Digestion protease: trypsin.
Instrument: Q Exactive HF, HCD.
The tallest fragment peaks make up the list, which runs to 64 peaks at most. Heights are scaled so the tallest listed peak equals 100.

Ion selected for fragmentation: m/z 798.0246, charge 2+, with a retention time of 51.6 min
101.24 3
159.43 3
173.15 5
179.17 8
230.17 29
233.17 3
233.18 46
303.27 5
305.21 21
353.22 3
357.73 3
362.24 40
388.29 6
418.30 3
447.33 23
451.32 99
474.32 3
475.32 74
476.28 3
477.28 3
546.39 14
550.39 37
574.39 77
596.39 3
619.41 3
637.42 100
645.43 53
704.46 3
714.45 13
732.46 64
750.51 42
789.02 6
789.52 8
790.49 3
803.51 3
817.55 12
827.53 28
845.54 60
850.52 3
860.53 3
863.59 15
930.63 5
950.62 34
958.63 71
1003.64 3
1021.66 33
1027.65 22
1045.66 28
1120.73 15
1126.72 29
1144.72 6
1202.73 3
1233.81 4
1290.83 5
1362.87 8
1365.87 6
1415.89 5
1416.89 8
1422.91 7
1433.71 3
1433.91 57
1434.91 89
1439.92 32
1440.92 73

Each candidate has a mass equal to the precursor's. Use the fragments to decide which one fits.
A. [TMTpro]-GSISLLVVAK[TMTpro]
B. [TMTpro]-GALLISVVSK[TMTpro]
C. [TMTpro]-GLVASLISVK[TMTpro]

It's C: [TMTpro]-GLVASLISVK[TMTpro]. In terms of matched b and y ions, the counts are 4 for A, 6 for B and 18 for C.

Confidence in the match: 0.99
Peaks accounted for: 451.32 y1; 550.39 y2; 637.42 y3; 750.51 y4; 863.59 y5; 950.62 y6; 1021.66 y7; 1120.73 y8; 1233.81 y9; 362.24 b1; 475.32 b2; 574.39 b3; 645.43 b4; 732.46 b5; 845.54 b6; 958.63 b7; 1045.66 b8; 1144.72 b9; 619.41 y3-H2O; 1003.64 y7-H2O; 714.45 b5-H2O; 827.53 b6-H2O; 1027.65 b8-H2O; 1126.72 b9-H2O; 447.33 a2; 546.39 a3; 704.46 a5; 817.55 a6; 930.63 a7; 789.02 parent-H2O(2+); 789.52 parent-NH3(2+); 305.21 tag ion